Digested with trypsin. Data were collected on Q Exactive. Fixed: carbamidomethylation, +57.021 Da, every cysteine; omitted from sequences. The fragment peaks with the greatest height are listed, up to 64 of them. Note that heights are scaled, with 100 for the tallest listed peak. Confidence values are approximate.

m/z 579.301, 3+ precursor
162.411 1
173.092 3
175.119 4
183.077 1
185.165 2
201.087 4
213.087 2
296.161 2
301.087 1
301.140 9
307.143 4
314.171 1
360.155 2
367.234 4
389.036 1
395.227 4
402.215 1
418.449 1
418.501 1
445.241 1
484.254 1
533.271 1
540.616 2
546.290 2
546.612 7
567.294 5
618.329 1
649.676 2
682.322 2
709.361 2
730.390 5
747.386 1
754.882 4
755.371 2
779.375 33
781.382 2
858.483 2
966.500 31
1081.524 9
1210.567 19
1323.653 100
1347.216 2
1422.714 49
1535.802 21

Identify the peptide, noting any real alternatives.
EALVLEDTREELYR (confidence 99%)

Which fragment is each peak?
175.119: y1
709.361: y5
966.500: y7
1081.524: y8
1210.567: y9
1323.653: y10
1422.714: y11
1535.802: y12
201.087: b2
314.171: b3
781.382: b13 2+
183.077: b2-H2O
296.161: b3-H2O
395.227: b4-H2O
173.092: a2

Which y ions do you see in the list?
y1, y5, y7, y8, y9, y10, y11 and y12.

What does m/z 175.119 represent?
The identity of the m/z 175.119 peak is y1: the last residue (R), charge 1+.

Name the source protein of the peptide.
Palmdelphin-like isoform X1 (LOC113093829, A0A6P6P392, Carassius auratus), residues 252 to 265.

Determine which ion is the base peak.
The identity of the m/z 1323.653 peak is y10: the last 10 residues (LEDTREELYR), charge 1+.